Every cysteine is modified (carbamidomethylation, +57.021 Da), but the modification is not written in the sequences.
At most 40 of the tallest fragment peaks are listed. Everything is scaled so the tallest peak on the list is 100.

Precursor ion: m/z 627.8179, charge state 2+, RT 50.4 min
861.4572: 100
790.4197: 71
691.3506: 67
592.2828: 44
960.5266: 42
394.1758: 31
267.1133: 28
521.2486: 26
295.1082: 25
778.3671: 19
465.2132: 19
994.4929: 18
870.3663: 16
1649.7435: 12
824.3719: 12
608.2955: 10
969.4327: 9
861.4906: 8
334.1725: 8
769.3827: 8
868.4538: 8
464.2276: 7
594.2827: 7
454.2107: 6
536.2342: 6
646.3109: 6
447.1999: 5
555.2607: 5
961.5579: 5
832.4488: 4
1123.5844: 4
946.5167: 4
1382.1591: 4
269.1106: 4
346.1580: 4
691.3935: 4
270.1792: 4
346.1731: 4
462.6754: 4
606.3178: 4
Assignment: MYVAVVAGTGMR, probability 99%
Calculated mass: 1253.6260 Da
Bonds covered: 8 of 11
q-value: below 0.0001
Source protein: Transglutaminase-like domain-containing protein (LOC116057795, A0A8C9YM72)
Measured neutral mass: 1253.621 Da
Fragment ions:
464.2276	y4
521.2486	y5
592.2828	y6
691.3506	y7
790.4197	y8
861.4572	y9
960.5266	y10
1123.5844	y11
295.1082	b2
394.1758	b3
465.2132	b4
447.1999	b4-H2O
267.1133	a2
270.1792	internal VAV
334.1725	internal YVA

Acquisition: Peptides were produced with trypsin as the protease. Spectrometer: timsTOF Pro.